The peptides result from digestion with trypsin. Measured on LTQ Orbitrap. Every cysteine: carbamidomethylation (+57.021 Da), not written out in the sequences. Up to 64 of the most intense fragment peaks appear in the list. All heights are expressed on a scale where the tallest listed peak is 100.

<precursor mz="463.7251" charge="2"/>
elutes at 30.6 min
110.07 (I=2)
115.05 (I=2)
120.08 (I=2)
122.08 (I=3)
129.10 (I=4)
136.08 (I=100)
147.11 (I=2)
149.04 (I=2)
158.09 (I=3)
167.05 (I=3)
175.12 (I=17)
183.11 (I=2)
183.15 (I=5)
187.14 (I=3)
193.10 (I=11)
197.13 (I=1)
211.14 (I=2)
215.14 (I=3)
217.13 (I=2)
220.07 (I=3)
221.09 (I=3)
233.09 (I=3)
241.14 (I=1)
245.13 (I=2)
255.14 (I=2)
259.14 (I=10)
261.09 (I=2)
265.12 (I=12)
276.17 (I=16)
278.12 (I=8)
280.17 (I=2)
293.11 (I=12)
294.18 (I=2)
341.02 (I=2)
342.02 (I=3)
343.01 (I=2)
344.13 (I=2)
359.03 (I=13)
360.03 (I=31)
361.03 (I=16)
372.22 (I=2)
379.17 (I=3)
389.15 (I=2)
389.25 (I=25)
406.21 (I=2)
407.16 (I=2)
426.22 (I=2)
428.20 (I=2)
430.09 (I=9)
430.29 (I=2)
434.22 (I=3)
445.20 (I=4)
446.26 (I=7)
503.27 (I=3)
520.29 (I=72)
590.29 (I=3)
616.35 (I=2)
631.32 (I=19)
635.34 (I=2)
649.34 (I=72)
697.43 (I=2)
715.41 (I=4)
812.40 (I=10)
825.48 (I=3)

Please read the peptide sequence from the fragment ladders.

For precursor m/z 463.7251 and charge 2+: neutral mass 925.436 Da.

y series, C-terminal end first, starting from the mass of water plus a proton (19.018):
y1 175.12: +156.10 = R
y2 276.17: +101.05 = T
y3 389.25: +113.08 = L/I
y4 520.29: +131.04 = M
y5 649.34: +129.05 = E
y6 812.40: +163.06 = Y
From the end of the y ladder to the whole peptide (MH+): 114.04 = possibly N, or G + G

The b ladder begins at 1.007 (a proton) and is read from the N-terminus:
b? 115.05: +114.04 = possibly N, or G + G
b? 278.12: +163.07 = Y
b? 407.16: +129.04 = E

These steps get as far as <gap 114.04>YEMLTR, leaving the gaps open. Leu and Ile weigh the same, so both are written L.

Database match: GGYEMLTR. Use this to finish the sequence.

GG weighs 114.043, for the gap of 114.04.
The whole peptide comes to 925.433 Da, against 925.436 measured.

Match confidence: 99%
Identified fragments: immonium Y = 136.08; y4 = 520.29; y5 = 649.34; y3 = 389.25; y5-H2O = 631.32; y1 = 175.12; y2 = 276.17; YE internal = 293.11; YE-CO internal = 265.12; GY-CO internal = 193.10; y2-NH3 = 259.14; y6 = 812.40; b3 = 278.12; GY internal = 221.09; EM-CO internal = 233.09; LT-CO internal = 187.14; y1-NH3 = 158.09; LT internal = 215.14; y4-NH3 = 503.27; y3-NH3 = 372.22; EM internal = 261.09; b2 = 115.05; b4 = 407.16